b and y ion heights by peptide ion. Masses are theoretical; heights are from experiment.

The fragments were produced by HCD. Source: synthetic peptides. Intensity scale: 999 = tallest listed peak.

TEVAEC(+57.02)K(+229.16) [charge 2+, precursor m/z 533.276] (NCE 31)
231.098|999 "b2";
330.166|290 "b3";
368.697|80 "y4++";
376.276|270 "y1";
401.203|80 "b4";
418.231|90 "y5++";
536.306|649 "y2";
665.349|629 "y3";
736.386|979 "y4";
835.455|320 "y5"

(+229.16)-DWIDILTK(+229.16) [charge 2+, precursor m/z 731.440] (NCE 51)
345.197|999 "b1";
376.276|110 "y1";
477.323|80 "y2";
531.276|180 "b2";
590.407|30 "y3";
644.361|50 "b3";
703.492|10 "y4";
759.387|270 "b4";
872.472|10 "b5"

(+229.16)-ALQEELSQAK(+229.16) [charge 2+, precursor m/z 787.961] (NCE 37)
301.207|999 "b1";
376.276|480 "y1";
414.291|579 "b2";
447.313|410 "y2";
542.350|470 "b3";
575.371|210 "y3";
662.403|430 "y4";
671.393|410 "b4";
775.488|230 "y5";
800.435|679 "b5";
904.530|160 "y6";
913.519|270 "b6";
1000.551|180 "b7";
1033.573|180 "y7";
1128.610|130 "b8";
1161.631|100 "y8";
1199.647|90 "b9";
1274.715|90 "y9"

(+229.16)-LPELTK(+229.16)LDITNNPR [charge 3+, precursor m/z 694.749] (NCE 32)
175.119|80 "y1";
272.172|100 "y2";
343.254|799 "b1";
386.215|20 "y3";
500.258|20 "y4";
569.350|70 "b3";
570.873|90 "b6++";
601.305|30 "y5";
627.415|100 "b7++";
650.383|40 "y9++";
682.434|30 "b4";
684.929|769 "b8++";
700.907|50 "y10++";
714.389|440 "y6";
741.471|70 "b9++";
757.449|150 "y11++";
783.481|20 "b5";
791.995|30 "b10++";
821.970|20 "y12++";
829.416|50 "y7";
849.016|70 "b11++";
870.496|999 "y13++";
906.038|130 "b12++";
942.500|40 "y8";
954.564|60 "b13++"

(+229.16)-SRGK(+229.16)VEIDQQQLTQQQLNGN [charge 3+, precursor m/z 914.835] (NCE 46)
133.061|90 "y1";
190.082|60 "y2";
237.155|10 "b2++";
304.125|30 "y3";
317.202|30 "b1";
444.295|30 "b4++";
473.303|50 "b2";
493.829|50 "b5++";
530.325|30 "b3";
558.351|290 "b6++";
614.893|90 "b7++";
672.406|999 "b8++";
736.435|230 "b9++";
800.465|280 "b10++";
864.494|170 "b11++";
921.036|30 "b12++";
971.560|10 "b13++";
1115.694|30 "b6";
1343.805|50 "b8"

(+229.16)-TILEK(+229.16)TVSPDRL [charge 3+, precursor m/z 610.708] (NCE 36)
288.203|894 "y2";
444.302|158 "b2";
500.283|105 "y4";
522.347|210 "b5++";
557.386|105 "b3";
572.871|526 "b6++";
587.315|158 "y5";
622.405|473 "b7++";
637.369|105 "y9++";
665.921|683 "b8++";
686.429|158 "b4";
693.911|53 "y10++";
771.961|999 "b10++";
787.431|105 "y7";
1386.815|53 "y10"

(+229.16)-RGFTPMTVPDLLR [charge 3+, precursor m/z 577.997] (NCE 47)
175.119|999 "y1";
193.639|50 "b1++";
222.150|130 "b2++";
288.203|100 "y2";
295.684|50 "b3++";
307.187|90 "y5++";
346.208|150 "b4++";
386.271|80 "b1";
394.734|160 "b5++";
401.287|899 "y3";
443.293|40 "b2";
460.255|230 "b6++";
510.779|130 "b7++";
516.314|250 "y4";
560.313|30 "b8++";
590.361|70 "b3";
613.367|599 "y5";
691.409|90 "b4";
712.435|90 "y6";
788.462|30 "b5";
813.483|130 "y7";
919.502|70 "b6";
944.523|70 "y8";
1020.550|30 "b7";
1041.576|50 "y9";
1119.618|10 "b8"

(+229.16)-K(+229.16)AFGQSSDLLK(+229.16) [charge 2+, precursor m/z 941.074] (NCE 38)
376.276|999 "y1";
489.360|285 "y2";
587.428|714 "b1";
602.444|642 "y3";
640.356|476 "b8++";
658.465|309 "b2";
696.898|95 "b9++";
717.471|48 "y4";
804.503|71 "y5";
805.534|262 "b3";
891.535|166 "y6";
990.614|190 "b5";
1076.615|143 "y8";
1077.646|95 "b6";
1223.683|119 "y9";
1279.705|500 "b8";
1294.720|238 "y10";
1392.789|143 "b9";
1505.873|71 "b10"

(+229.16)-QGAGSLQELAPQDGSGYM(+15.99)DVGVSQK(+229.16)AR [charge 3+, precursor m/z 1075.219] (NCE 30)
358.229|111 "b1";
537.335|666 "y8++";
630.341|111 "b5";
743.425|111 "b6";
850.435|777 "y14++";
871.484|111 "b7";
974.594|111 "y7";
1000.526|333 "b8";
1020.505|777 "y17++";
1056.023|222 "y18++";
1112.565|111 "y19++";
1113.610|333 "b9";
1184.647|999 "b10";
1524.786|333 "b13"